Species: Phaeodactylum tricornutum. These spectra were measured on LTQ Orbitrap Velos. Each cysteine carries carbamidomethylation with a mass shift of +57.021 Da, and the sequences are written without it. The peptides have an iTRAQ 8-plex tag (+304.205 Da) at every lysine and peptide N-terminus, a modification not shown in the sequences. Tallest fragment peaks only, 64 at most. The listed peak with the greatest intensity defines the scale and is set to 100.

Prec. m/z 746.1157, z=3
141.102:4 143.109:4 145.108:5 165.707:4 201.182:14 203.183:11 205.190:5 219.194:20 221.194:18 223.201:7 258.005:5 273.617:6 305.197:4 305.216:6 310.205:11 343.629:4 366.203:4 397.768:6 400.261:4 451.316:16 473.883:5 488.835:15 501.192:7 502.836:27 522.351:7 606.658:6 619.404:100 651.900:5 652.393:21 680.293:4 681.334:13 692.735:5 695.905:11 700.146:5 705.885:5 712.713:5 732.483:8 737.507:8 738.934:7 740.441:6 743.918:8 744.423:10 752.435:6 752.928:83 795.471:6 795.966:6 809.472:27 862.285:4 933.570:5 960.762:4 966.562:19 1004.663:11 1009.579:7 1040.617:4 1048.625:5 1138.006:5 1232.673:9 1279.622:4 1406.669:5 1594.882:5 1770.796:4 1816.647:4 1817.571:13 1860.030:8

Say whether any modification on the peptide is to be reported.
No reportable modification.

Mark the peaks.
- 451.316: y1
- 522.351: y2
- 619.404: y3
- 310.205: y3(2+)
- 732.483: y4
- 933.570: y6
- 1232.673: y9
- 737.507: b1
- 397.768: b2(2+)
- 1004.663: b4
- 502.836: b4(2+)
- 652.393: b7(2+)
- 695.905: b8(2+)
- 752.928: b9(2+)
- 809.472: b10(2+)
- 743.918: b9-18(2+)
- 744.423: b9-17(2+)
- 740.441: prec-17(3+)
- 501.192: int. PSDSN

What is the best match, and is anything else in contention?
KGPLPSDSNIPAK
Confidence in the match: 99%

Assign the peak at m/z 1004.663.
That's b4 at m/z 1004.663, in other words the first 4 residues (KGPL), charge 1+.

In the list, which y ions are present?
y1, y2, y3, y4, y6 and y9.